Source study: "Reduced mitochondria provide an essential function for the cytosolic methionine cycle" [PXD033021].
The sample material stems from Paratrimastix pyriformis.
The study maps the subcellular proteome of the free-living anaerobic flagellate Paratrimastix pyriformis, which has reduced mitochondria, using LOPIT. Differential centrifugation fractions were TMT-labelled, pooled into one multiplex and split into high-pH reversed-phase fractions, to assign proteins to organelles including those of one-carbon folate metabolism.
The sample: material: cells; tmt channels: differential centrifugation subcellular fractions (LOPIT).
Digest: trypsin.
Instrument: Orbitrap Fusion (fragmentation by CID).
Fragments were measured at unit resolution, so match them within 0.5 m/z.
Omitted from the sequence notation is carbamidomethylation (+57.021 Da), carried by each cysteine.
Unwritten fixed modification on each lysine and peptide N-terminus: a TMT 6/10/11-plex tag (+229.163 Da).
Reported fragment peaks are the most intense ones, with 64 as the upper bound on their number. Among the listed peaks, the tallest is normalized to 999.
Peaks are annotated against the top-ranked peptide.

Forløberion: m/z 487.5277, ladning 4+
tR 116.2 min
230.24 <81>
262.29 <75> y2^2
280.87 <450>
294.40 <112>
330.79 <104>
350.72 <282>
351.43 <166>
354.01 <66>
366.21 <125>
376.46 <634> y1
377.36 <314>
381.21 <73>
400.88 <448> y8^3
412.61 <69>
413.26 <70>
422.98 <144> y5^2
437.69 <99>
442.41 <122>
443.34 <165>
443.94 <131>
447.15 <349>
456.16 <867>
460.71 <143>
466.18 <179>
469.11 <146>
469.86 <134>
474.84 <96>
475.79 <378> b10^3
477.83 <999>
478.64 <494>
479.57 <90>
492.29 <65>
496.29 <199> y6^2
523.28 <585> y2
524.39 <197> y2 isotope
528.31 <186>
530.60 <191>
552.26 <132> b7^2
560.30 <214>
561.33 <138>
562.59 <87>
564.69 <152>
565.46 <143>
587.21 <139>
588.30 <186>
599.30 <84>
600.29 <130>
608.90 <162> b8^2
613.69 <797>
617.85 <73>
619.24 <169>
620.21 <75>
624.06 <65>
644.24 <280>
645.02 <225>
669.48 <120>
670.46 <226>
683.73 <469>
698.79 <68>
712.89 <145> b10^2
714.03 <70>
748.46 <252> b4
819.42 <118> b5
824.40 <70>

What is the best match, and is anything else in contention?
1. FLEEAHFLAHFK (0.99)